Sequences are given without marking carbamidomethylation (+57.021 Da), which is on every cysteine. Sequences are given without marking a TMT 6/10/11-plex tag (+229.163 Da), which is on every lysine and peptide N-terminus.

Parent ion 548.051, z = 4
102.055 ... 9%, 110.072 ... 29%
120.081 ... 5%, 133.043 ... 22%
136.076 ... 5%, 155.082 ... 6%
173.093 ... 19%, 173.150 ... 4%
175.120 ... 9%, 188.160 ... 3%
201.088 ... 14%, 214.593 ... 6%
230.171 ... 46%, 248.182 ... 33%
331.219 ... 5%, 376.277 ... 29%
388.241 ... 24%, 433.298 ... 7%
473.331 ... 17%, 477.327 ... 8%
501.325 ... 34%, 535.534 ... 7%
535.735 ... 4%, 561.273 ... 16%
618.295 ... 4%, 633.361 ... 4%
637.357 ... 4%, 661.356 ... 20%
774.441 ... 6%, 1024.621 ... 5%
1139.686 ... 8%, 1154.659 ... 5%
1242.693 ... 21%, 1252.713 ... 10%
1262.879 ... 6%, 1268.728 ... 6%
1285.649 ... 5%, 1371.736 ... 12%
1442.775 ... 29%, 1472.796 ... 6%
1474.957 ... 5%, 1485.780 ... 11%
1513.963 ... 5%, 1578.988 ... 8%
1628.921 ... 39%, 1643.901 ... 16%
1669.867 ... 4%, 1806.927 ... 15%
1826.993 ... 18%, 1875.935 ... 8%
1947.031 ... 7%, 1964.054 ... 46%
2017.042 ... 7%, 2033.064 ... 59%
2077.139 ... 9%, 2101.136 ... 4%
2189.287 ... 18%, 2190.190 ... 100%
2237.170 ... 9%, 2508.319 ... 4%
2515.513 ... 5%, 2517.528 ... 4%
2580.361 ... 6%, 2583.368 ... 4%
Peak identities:
| m/z | ion |
|---|---|
| 376.277 | y1 |
| 1139.686 | y5 |
| 1268.728 | y6 |
| 1628.921 | y9 |
| 561.273 | b3 |
| 618.295 | b4 |
| 331.219 | a1 |
| 102.055 | imm(E) |
| 120.081 | imm(F) |
| 136.076 | imm(Y) |
| 230.171 | tag ion |
Best candidate: ESDGFREEKNYK (high)
PTMs: only the fixed ones
Chemical formula: C88[13C]12H156N21[15N]3O30
Calculated mass: 2188.1733 Da
Cleavages seen: 5 of 11
Protein: Bcl-2-associated transcription factor 1 (BCLAF1, Q9NYF8)
Residues whose order the peaks leave open: E1-D3, F5-R6, E8-Y11

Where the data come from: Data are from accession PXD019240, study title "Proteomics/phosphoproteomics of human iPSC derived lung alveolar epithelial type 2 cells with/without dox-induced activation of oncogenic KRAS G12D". Origin (species): Homo sapiens. Recorded for this sample: strain: iPSC line with NKX2-1 GFP and SFTPC tdTomato reporters; material: iPSC-derived alveolar epithelial type 2 cells; genotype: doxycycline-inducible KRAS G12D in AAVS1; extract: whole proteome; tmt mix: doxycycline vs vehicle. Peptides were generated by digestion with trypsin. Source instrument: Q Exactive HF-X. Charge deconvolution was applied to those fragments whose charge was readable.